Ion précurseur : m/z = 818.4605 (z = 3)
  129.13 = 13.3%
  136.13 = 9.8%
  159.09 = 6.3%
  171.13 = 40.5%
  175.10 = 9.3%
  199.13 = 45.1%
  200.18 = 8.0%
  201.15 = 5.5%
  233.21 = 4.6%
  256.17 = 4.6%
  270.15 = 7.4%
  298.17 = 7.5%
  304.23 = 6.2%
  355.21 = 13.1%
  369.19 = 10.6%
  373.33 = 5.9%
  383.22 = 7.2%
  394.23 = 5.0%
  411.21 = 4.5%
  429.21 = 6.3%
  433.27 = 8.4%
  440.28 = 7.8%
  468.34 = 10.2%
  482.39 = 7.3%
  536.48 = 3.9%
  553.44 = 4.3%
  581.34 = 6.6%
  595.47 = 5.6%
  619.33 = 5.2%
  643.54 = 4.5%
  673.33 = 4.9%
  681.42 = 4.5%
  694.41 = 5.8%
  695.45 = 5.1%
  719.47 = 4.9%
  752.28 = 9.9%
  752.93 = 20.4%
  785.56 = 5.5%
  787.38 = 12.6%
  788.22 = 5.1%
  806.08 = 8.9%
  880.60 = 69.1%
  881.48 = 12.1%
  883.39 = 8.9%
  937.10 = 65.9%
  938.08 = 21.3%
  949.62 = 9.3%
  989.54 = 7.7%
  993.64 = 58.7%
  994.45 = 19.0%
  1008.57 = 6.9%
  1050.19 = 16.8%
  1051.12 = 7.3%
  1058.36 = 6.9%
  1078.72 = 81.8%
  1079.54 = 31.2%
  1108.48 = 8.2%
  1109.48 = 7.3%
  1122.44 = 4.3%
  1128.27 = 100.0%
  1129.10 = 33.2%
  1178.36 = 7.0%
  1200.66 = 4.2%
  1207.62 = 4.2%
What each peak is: y1 175.10; y2 304.23; y3 433.27; y5 619.33; y8 989.54; y11^2 681.42; y13^2 787.38; y16^2 937.10; y17^2 993.64; y18^2 1050.19; y19^2 1078.72; y20^2 1128.27; b2 199.13; b3 298.17; b4 355.21; b5 468.34; b6 581.34; b7 694.41; a2 171.13; a3 270.15; a5 440.28; y15^2 or b9 880.60
Peptide matches:
* VVVGLLLGEVIRTN(deam)ELKADEER | 0.65
Neutral mass: 2452.360 Da

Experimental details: Enzyme used for proteolysis: trypsin. Note that the data were acquired on Orbitrap Fusion with HCD fragmentation. Low-resolution MS/MS; allow 0.5 m/z on fragment masses.